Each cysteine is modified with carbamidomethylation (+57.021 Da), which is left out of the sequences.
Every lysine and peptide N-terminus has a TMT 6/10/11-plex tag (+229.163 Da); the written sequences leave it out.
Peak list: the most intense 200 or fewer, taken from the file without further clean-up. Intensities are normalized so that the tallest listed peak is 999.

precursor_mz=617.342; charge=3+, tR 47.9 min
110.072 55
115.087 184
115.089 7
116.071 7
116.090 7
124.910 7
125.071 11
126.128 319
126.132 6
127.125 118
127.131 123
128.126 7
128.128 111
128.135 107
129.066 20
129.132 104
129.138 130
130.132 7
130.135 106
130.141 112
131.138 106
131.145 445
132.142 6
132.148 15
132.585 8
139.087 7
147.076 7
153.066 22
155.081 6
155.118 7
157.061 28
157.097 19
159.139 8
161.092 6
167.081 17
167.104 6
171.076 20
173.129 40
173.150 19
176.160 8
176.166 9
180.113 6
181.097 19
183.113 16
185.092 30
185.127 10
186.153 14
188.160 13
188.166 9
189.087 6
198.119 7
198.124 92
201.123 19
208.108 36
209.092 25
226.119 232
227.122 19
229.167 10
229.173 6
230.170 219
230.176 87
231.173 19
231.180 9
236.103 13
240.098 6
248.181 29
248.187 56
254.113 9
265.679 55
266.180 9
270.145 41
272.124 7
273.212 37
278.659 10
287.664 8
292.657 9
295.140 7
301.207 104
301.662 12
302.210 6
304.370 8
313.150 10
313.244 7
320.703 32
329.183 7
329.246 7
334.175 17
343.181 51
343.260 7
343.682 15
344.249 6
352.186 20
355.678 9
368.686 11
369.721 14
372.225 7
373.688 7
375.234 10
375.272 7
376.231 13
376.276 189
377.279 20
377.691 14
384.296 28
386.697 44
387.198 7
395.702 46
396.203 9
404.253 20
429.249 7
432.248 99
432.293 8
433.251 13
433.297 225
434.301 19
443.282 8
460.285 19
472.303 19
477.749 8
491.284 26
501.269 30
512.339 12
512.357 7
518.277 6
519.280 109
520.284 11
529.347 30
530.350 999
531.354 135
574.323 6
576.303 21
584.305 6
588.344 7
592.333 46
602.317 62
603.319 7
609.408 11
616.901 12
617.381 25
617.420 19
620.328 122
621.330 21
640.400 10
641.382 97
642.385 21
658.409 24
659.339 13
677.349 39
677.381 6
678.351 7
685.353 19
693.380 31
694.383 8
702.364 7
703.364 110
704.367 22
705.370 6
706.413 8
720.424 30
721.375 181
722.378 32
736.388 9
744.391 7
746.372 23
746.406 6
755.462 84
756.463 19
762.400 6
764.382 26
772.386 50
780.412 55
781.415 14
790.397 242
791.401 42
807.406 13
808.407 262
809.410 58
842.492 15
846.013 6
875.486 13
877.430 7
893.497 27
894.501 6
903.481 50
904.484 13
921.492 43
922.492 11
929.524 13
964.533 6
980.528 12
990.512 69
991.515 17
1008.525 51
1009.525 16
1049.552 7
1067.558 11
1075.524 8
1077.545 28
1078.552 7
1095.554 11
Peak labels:
126.128,reporter
126.132,reporter
127.125,reporter
127.131,reporter
128.126,reporter
128.128,reporter
128.135,reporter
129.132,reporter
129.138,reporter
130.132,reporter
130.135,reporter
130.141,reporter
131.138,reporter
131.145,reporter
132.142,reporter iso1
132.148,reporter iso1
155.081,int(PG)
157.097,int(SP-28)
161.092,int(ST-28)
167.081,int(SP-18)
171.076,int(ST-18)
173.129,int(SI-28)
183.113,int(SI-18)
185.092,int(SP)
189.087,int(ST)
198.124,int(PQ-28)
201.123,int(SI)
226.119,int(PQ)
227.122,int(PQ) iso1
230.170,cleaved tag
231.173,cleaved tag iso1
254.113,int(SSP-18)
265.679,y3(2+)
266.180,y3(2+) iso1
272.124,int(SSP)
273.212,a1
295.140,int(SPQ-18)
301.207,b1
302.210,b1 iso1
313.150,int(SPQ)
369.721,y5-17(2+)
376.276,y1
377.279,y1 iso1
404.253,a2
432.248,b2
433.251,b2 iso1
433.297,y2
434.301,y2 iso1
491.284,a3
501.269,b3-18
512.339,y3-18
519.280,b3
520.284,b3 iso1
530.350,y3
531.354,y3 iso1
592.333,a4
602.317,b4-18
603.319,b4-18 iso1
620.328,b4
621.330,b4 iso1
640.400,y4-18
641.382,y4-17
642.385,y4-17 iso1
658.409,y4
693.380,a5
694.383,a5 iso1
703.364,b5-18
704.367,b5-18 iso1
705.370,b5-18 iso2
721.375,b5
722.378,b5 iso1
755.462,y5
756.463,y5 iso1
780.412,a6
781.415,a6 iso1
790.397,b6-18
791.401,b6-18 iso1
808.407,b6
809.410,b6 iso1
842.492,y6
893.497,a7
894.501,a7 iso1
903.481,b7-18
904.484,b7-18 iso1
921.492,b7
922.492,b7 iso1
929.524,y7
980.528,a8
990.512,b8-18
991.515,b8-18 iso1
1008.525,b8
1009.525,b8 iso1
1067.558,a9
1077.545,b9-18
1078.552,b9-18 iso1
1095.554,b9
Candidates:
#1 AMSTTSISSPQPGK (almost certain)
Modified residues: only the fixed ones | Elemental formula: C73[13C]8H138N18[15N]2O26S | Explained intensity: 79% | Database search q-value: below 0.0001 | Precursor neutral mass: 1849.004 Da

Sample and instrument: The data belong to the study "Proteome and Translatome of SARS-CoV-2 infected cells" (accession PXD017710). Taxon: Homo sapiens. Sample conditions: run type: fraction series; material: cells; fraction: 6. Protein digestion was performed with trypsin. The mass spectrometer used was Q Exactive HF, with HCD as the fragmentation method.